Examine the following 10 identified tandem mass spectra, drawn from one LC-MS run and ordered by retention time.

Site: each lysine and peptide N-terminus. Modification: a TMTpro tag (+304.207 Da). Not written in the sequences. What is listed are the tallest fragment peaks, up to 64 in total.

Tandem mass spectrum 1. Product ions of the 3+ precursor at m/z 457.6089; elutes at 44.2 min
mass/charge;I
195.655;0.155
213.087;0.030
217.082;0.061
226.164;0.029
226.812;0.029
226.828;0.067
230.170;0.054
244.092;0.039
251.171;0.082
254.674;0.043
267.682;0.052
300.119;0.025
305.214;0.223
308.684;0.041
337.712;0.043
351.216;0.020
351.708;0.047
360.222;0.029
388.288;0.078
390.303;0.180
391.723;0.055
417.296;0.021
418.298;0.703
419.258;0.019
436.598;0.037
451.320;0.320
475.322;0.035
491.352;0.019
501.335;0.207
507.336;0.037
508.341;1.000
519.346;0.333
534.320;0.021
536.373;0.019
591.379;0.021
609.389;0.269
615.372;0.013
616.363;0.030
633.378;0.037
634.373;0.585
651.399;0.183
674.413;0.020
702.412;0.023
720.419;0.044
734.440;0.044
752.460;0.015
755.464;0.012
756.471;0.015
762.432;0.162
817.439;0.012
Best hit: ITDQTGK
Confidence: 95%
Modified residues: only the fixed ones | Theoretical neutral mass: 1369.8062 Da | Matched intensity: 77% | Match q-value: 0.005
Interpreted peaks: {"451.320": "y1", "226.164": "y1^2", "508.341": "y2", "254.674": "y2^2", "609.389": "y3", "418.298": "b1", "519.346": "b2", "634.373": "b3", "762.432": "b4", "591.379": "y3-H2O", "720.419": "y4-NH3", "360.222": "y4-H2O^2", "501.335": "b2-H2O", "616.363": "b3-H2O", "390.303": "a1", "491.352": "a2", "734.440": "a4", "217.082": "int(TD)", "244.092": "int(DQ)", "305.214": "whole tag"}

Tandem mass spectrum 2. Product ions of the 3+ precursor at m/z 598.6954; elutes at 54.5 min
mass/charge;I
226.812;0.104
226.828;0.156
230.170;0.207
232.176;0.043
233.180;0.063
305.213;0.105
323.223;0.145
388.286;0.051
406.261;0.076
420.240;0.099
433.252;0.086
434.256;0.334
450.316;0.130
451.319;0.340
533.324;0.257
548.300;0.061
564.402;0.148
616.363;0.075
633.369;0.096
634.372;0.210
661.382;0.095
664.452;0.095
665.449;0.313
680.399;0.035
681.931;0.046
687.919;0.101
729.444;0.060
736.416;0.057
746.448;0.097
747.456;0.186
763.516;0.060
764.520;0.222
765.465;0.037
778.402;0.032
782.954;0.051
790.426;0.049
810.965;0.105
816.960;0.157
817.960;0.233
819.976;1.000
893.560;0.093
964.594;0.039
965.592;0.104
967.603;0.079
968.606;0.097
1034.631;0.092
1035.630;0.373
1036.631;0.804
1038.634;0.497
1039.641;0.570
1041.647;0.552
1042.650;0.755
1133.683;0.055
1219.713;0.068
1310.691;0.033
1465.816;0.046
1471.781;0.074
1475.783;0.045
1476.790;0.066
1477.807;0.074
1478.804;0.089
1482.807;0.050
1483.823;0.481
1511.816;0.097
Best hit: DQLVGKIQER
Confidence: 90%
Modified residues: only the fixed ones | Theoretical neutral mass: 1793.0656 Da | Matched intensity: 6% | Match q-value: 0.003
Interpreted peaks: {"1034.631": "y6", "1133.683": "y7", "687.919": "y9^2", "420.240": "b1", "548.300": "b2", "661.382": "b3", "681.931": "b7^2", "305.213": "whole tag"}

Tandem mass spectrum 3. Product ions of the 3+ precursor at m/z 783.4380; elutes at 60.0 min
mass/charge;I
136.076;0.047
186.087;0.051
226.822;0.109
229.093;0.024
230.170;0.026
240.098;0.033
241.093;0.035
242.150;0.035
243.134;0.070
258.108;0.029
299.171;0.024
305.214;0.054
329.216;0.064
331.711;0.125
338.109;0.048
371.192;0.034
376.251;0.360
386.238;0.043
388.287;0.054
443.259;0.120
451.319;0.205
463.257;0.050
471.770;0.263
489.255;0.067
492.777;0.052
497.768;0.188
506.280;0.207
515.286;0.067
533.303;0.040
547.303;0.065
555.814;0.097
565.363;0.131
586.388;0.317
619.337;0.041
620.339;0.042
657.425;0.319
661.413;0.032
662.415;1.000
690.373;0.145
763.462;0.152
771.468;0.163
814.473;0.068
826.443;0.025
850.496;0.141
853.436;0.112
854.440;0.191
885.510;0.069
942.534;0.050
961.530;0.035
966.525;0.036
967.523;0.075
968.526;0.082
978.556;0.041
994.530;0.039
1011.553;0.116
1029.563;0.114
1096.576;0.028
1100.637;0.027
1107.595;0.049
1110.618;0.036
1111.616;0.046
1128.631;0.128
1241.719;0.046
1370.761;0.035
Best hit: APLANNGSVLEQSTPNK
Confidence: 99%
Modified residues: only the fixed ones | Theoretical neutral mass: 2347.2993 Da | Matched intensity: 61% | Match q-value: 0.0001
Interpreted peaks: {"451.319": "y1", "565.363": "y2", "662.415": "y3", "331.711": "y3^2", "763.462": "y4", "850.496": "y5", "978.556": "y6", "1107.595": "y7", "376.251": "b1", "586.388": "b3", "657.425": "b4", "771.468": "b5", "885.510": "b6", "942.534": "b7", "1029.563": "b8", "1128.631": "b9", "1241.719": "b10", "1370.761": "b11", "961.530": "y6-NH3", "1011.553": "b8-H2O", "1110.618": "b9-H2O", "1111.616": "b9-NH3", "1100.637": "a9", "186.087": "int(AN)", "229.093": "int(NN)", "240.098": "int(EQ-H2O)", "243.134": "int(LE)", "258.108": "int(EQ)", "299.171": "int(LAN)", "371.192": "int(LEQ)", "305.214": "whole tag"}

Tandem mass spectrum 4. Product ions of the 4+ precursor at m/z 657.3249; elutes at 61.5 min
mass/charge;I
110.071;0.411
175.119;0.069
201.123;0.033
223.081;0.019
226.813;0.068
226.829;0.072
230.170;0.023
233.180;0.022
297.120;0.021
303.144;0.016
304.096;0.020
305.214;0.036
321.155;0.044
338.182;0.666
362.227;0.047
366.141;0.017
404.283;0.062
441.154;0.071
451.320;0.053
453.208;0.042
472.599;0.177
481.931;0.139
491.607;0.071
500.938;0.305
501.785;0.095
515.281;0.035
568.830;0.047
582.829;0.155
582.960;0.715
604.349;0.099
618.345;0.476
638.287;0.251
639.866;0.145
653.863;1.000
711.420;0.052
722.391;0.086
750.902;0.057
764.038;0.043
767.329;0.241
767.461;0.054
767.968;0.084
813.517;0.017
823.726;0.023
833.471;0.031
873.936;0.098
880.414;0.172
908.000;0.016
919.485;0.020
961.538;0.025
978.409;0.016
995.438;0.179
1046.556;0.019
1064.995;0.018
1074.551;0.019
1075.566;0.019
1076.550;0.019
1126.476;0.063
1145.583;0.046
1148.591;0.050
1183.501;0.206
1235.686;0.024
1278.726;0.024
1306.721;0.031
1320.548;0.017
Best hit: VYRPSAWAAHGMDIEGQDYR
Confidence: 99%
Modified residues: only the fixed ones | Theoretical neutral mass: 2625.2719 Da | Matched intensity: 79% | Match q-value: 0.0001
Interpreted peaks: {"175.119": "y1", "338.182": "y2", "453.208": "y3", "638.287": "y5", "767.329": "y6", "880.414": "y7", "995.438": "y8", "1126.476": "y9", "1183.501": "y10", "404.283": "b1", "362.227": "b3^2", "582.829": "b7^2", "1235.686": "b8", "618.345": "b8^2", "1306.721": "b9", "653.863": "b9^2", "722.391": "b10^2", "481.931": "b10^3", "750.902": "b11^2", "500.938": "b11^3", "873.936": "b13^2", "582.960": "b13^3", "321.155": "y2-NH3", "978.409": "y8-NH3", "961.538": "b6-NH3", "1278.726": "a9", "304.096": "int(GMD)", "441.154": "int(HGMD)", "110.071": "Imm-H", "305.214": "whole tag"}

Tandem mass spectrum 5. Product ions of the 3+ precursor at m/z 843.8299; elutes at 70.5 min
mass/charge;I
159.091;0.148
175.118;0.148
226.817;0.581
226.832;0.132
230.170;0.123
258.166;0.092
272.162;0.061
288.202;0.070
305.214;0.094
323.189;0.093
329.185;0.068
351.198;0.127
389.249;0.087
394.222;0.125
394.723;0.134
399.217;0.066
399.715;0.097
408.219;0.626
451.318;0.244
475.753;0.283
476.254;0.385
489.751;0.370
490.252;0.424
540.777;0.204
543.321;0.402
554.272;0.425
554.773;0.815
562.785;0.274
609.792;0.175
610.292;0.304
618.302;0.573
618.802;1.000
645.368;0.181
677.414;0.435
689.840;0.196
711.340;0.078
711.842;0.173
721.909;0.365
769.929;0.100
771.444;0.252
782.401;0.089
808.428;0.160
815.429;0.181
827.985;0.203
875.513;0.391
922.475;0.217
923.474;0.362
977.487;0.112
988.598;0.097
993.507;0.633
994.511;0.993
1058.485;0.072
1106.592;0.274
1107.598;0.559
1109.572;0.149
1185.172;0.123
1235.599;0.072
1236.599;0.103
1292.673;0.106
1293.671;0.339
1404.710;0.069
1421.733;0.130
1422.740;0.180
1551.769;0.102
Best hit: YEGQIKDVLPTPEK
Confidence: 90%
Modified residues: only the fixed ones | Theoretical neutral mass: 2528.4672 Da | Matched intensity: 13% | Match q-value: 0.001
Interpreted peaks: {"451.318": "y1", "677.414": "y3", "875.513": "y5", "988.598": "y6", "782.401": "b4", "721.909": "b7^2", "771.444": "b8^2", "827.985": "b9^2", "305.214": "whole tag"}
Further peaks fit a co-eluting peptide: THTGNYEQWIANYQQTLR/3 at m/z 843.09, with y1 175.118, y2 288.202, y3 389.249, b2 543.321, y5 645.368, y6 808.428, b5 815.429, y7 922.475, y8 993.507, y9 1106.592, b8 1235.599, y10 1292.673

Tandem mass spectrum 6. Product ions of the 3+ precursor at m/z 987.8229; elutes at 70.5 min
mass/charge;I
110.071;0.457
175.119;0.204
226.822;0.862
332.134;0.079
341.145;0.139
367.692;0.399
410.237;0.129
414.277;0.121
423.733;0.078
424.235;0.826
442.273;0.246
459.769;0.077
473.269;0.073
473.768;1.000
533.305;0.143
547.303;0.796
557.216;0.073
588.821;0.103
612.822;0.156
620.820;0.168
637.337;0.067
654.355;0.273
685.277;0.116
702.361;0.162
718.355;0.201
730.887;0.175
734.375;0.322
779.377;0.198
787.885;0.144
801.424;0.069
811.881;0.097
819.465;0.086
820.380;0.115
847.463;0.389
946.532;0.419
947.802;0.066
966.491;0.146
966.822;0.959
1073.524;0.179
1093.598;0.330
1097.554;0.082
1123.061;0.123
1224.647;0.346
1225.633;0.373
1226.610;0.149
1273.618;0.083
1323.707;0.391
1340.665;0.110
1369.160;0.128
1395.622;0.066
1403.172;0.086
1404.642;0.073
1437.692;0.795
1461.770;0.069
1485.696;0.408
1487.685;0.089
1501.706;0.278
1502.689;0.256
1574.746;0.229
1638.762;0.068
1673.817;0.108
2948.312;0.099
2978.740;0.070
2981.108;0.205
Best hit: HYEIVFMVHPDQSEQVPGM(+15.99)IER
Confidence: 98%
Modified residues: oxidation on M19 | Theoretical neutral mass: 2960.4485 Da | Matched intensity: 60% | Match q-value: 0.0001
Interpreted peaks: {"175.119": "y1", "718.355": "y6", "1404.642": "y12", "1501.706": "y13", "1638.762": "y14", "442.273": "b1", "734.375": "b3", "367.692": "b3^2", "847.463": "b4", "424.235": "b4^2", "946.532": "b5", "473.768": "b5^2", "1093.598": "b6", "547.303": "b6^2", "1224.647": "b7", "612.822": "b7^2", "1323.707": "b8", "730.887": "b9^2", "654.355": "y6-CH4SO", "1097.554": "y10-CH4SO", "1437.692": "y13-CH4SO", "1574.746": "y14-CH4SO", "1673.817": "y15-CH4SO", "414.277": "a1", "819.465": "a4", "966.491": "parent-CH4SO^3", "341.145": "int(PDQ)", "557.216": "int(PDQSE)", "685.277": "int(PDQSEQ)", "110.071": "Imm-H"}

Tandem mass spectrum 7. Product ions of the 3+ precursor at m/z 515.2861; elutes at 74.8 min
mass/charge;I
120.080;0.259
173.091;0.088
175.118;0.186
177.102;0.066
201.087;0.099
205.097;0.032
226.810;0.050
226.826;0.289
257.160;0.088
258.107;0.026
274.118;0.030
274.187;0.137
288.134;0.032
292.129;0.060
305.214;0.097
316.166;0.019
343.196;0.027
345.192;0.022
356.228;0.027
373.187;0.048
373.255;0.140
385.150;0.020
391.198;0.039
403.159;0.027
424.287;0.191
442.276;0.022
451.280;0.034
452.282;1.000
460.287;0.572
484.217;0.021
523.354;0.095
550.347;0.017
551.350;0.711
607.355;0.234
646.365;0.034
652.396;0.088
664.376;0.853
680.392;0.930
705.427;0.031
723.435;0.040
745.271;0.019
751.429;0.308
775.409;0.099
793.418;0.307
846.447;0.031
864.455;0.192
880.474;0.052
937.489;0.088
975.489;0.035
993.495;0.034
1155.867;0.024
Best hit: FVEAEGFSVVR
Confidence: 99%
Modified residues: only the fixed ones | Theoretical neutral mass: 1542.8367 Da | Matched intensity: 91% | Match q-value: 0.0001
Interpreted peaks: {"175.118": "y1", "274.187": "y2", "373.255": "y3", "460.287": "y4", "607.355": "y5", "664.376": "y6", "793.418": "y7", "864.455": "y8", "993.495": "y9", "452.282": "b1", "551.350": "b2", "680.392": "b3", "751.429": "b4", "880.474": "b5", "937.489": "b6", "257.160": "y2-NH3", "356.228": "y3-NH3", "442.276": "y4-H2O", "646.365": "y6-H2O", "775.409": "y7-H2O", "846.447": "y8-H2O", "975.489": "y9-H2O", "424.287": "a1", "523.354": "a2", "652.396": "a3", "723.435": "a4", "173.091": "int(EA-CO)", "177.102": "int(GF-CO)", "201.087": "int(EA)", "205.097": "int(GF)", "258.107": "int(AEG)", "274.118": "int(GFS-H2O)", "292.129": "int(GFS)", "391.198": "int(GFSV)", "120.080": "Imm-F", "305.214": "whole tag"}

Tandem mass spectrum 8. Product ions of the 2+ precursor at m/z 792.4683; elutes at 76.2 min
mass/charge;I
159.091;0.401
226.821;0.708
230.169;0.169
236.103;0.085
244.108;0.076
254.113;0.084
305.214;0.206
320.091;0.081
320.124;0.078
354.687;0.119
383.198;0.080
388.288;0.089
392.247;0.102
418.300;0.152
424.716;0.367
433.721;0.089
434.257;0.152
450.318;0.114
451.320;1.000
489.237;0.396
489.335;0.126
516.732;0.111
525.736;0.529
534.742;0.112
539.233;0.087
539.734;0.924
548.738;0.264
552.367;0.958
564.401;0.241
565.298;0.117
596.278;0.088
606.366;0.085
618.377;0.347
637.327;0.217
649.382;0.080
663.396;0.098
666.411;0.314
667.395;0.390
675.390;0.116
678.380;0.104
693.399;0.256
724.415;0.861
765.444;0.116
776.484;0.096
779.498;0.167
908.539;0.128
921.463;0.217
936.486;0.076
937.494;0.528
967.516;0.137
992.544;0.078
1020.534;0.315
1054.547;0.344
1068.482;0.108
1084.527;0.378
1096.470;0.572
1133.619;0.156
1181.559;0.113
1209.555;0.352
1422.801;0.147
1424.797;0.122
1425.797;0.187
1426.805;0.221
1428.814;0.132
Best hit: EMLDQVLK
Confidence: 90%
Modified residues: only the fixed ones | Theoretical neutral mass: 1582.9250 Da | Matched intensity: 17% | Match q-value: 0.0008
Interpreted peaks: {"451.320": "y1", "564.401": "y2", "434.257": "b1", "565.298": "b2", "678.380": "b3", "921.463": "b5", "1020.534": "b6", "1133.619": "b7", "992.544": "a6", "305.214": "whole tag"}
Further peaks fit a co-eluting peptide: LAEFGDM(+15.99)PSSLEINTK/3 at m/z 792.76, with b2 489.335, y2 552.367, b3 618.377, y3 666.411, b4 765.444, y4 779.498, y5 908.539, b6 937.494, b7 1084.527

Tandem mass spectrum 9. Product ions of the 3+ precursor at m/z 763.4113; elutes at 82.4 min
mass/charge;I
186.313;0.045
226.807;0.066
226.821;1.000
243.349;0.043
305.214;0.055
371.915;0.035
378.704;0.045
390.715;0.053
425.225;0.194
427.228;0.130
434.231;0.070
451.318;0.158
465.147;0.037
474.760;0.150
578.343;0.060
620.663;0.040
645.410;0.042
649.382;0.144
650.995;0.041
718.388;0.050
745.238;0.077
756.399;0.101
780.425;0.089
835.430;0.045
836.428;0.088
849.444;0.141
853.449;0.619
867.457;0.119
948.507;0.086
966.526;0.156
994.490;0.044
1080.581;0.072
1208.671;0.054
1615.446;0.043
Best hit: TATAMSVIENLPPGNAELR
Confidence: 90%
Modified residues: only the fixed ones | Theoretical neutral mass: 2287.2167 Da | Matched intensity: 45% | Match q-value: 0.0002
Interpreted peaks: {"756.399": "y7", "378.704": "y7^2", "853.449": "y8", "427.228": "y8^2", "1080.581": "y10", "578.343": "b3", "649.382": "b4", "780.425": "b5", "867.457": "b6", "966.526": "b7", "836.428": "y8-NH3", "849.444": "b6-H2O", "948.507": "b7-H2O", "305.214": "whole tag"}

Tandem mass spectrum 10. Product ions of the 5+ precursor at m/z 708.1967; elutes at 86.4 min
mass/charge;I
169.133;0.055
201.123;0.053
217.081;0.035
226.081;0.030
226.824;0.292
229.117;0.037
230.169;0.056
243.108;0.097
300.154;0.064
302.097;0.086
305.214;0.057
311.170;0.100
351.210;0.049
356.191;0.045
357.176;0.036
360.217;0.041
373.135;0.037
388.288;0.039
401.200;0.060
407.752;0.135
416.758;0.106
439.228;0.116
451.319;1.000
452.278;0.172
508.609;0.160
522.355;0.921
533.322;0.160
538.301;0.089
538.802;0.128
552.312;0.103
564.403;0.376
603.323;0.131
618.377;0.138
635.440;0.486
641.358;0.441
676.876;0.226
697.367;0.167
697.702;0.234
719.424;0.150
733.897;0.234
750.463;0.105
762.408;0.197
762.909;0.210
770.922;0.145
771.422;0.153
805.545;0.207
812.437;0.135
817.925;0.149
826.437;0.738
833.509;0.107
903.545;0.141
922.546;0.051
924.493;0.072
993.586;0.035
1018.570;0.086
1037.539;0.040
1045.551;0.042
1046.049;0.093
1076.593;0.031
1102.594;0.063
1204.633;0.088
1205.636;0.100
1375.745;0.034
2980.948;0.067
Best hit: RLVTYQTDANGQPVNQILVEAATDIAK
Confidence: 99%
Modified residues: only the fixed ones | Theoretical neutral mass: 3535.9495 Da | Matched intensity: 60% | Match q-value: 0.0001
Interpreted peaks: {"451.319": "y1", "522.355": "y2", "635.440": "y3", "750.463": "y4", "922.546": "y6", "993.586": "y7", "533.322": "b6^2", "641.358": "b8^2", "676.876": "b9^2", "733.897": "b10^2", "762.408": "b11^2", "826.437": "b12^2", "924.493": "b14^2", "1045.551": "b16^2", "833.509": "y5-H2O", "817.925": "b12-NH3^2", "201.123": "int(VT)", "217.081": "int(TD)", "229.117": "int(VE)", "243.108": "int(NQ)", "300.154": "int(VEA)", "311.170": "int(PVN)", "356.191": "int(NQI)", "401.200": "int(ATDI)", "439.228": "int(QPVN)", "552.312": "int(PVNQI)", "305.214": "whole tag", "762.909": "b11^2 iso1", "1046.049": "b16^2 iso1"}

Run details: The protein sample was treated with trypsin for digestion. Spectrometer: Orbitrap Fusion Lumos.